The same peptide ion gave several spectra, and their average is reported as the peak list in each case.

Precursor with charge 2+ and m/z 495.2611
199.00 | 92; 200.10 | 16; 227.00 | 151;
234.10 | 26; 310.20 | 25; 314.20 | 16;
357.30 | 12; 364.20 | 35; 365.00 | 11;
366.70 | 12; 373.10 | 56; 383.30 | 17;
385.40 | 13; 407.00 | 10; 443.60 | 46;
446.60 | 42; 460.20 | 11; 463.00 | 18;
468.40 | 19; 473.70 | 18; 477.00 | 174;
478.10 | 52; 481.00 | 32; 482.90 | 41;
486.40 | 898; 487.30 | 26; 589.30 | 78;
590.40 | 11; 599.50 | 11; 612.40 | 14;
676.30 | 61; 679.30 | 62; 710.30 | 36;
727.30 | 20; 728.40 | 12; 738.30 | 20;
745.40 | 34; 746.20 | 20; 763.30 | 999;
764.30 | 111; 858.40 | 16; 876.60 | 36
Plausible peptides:
#1 ILSSPEESK (confidence 99%)
Calculated monoisotopic mass: 988.5077 Da | Bonds covered: 4 of 8 | Order not shown by the fragments: P5-E7, S8-K9
Assignments: [(763.30, "y7+"), (486.40, "precursor-H2O++"), (227.00, "b2+"), (764.30, "y7+ isotope"), (199.00, "a2+"), (589.30, "y5+"), (676.30, "y6+"), (745.40, "y7-H2O+"), (234.10, "y2+"), (738.30, "b7-H2O+"), (590.40, "y5+ isotope")]

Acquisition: The sample under study is from Schizosaccharomyces pombe. Fragmentation was done with CID. Expect fragment mass errors of up to 0.5 m/z.